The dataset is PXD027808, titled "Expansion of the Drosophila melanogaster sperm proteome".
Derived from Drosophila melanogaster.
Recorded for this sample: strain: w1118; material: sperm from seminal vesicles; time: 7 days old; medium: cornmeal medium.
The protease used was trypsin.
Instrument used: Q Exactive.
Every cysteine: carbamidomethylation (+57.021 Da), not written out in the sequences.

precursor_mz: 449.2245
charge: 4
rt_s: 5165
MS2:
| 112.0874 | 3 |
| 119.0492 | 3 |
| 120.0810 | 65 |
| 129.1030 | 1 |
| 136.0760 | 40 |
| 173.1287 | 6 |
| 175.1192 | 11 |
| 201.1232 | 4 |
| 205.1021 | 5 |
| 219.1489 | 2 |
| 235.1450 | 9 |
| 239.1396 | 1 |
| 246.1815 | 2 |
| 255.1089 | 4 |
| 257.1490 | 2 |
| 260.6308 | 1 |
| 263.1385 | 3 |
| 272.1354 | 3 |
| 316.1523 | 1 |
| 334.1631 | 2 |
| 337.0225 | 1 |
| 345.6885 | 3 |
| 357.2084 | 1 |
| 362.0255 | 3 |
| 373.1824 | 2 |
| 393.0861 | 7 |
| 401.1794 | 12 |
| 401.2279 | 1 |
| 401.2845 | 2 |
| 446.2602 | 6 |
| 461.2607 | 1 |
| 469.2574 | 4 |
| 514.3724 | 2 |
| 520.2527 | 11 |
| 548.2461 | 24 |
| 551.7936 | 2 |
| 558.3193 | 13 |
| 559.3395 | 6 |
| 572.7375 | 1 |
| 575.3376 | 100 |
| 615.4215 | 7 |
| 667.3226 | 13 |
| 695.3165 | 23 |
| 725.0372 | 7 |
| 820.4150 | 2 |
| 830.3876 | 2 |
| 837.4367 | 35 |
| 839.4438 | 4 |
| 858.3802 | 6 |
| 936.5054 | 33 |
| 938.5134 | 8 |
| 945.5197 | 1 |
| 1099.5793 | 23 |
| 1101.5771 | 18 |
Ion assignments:
- 175.1192: y1
- 575.3376: y4
- 345.6885: y5^2+
- 837.4367: y6
- 936.5054: y7
- 1099.5793: y8
- 272.1354: b2
- 401.1794: b3
- 548.2461: b4
- 695.3165: b5
- 858.3802: b6
- 461.2607: y3-NH3
- 558.3193: y4-NH3
- 820.4150: y6-NH3
- 255.1089: b2-NH3
- 373.1824: a3
- 520.2527: a4
- 667.3226: a5
- 830.3876: a6
- 235.1450: int. YV-CO
- 263.1385: int. YV
- 401.2279: int. PFR
- 112.0874: R-NH3 immonium
- 120.0810: F immonium
- 136.0760: Y immonium
Best candidate: DREFFYVFDPFRR (confident, 99%)
Calculated mass: 1792.8685 Da
Share of listed intensity explained: 80%
Cleavages seen: 9 of 12
Protein: MIP05510p (CG12973, Q9VP43)